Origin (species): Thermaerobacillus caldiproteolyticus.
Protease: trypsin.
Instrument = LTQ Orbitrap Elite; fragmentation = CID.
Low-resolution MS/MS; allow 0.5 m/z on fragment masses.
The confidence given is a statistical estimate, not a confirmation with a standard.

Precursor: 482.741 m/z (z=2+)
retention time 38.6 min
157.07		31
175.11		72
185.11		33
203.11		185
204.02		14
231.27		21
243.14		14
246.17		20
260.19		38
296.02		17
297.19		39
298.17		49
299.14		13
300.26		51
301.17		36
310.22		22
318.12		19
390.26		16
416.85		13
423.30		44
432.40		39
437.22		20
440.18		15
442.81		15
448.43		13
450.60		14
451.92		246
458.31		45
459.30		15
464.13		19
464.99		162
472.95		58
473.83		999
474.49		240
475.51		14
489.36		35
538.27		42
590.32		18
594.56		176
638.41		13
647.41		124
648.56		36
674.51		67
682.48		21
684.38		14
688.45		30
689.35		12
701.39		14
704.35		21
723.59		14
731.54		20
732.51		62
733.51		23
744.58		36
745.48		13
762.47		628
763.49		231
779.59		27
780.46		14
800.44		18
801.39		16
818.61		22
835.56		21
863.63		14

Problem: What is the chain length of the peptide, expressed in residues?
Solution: Residues: 9.

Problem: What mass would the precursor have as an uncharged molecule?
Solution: 963.467 Da, where the mass equals 2 times (m/z − 1.00728).

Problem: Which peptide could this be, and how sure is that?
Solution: TTDGTGWVK [99%]

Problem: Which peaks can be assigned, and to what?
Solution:
  473.83 p-H2O 2+
  762.47 y7
  763.49 y7 isotope
  203.11 b2
  647.41 y6
  175.11 a2
  300.26 b3-H2O
  458.31 b5-H2O
  648.56 y6 isotope
  489.36 y4
  185.11 b2-H2O
  246.17 y2
  459.30 b5-H2O isotope

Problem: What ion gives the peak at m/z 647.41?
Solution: m/z 647.41: y6, the last 6 residues (GTGWVK), charge 1+.

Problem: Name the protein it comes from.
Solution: Glycerophosphoryl diester phosphodiesterase (HNR31_000144, A0A7V9Z3I4), residues 56 to 64.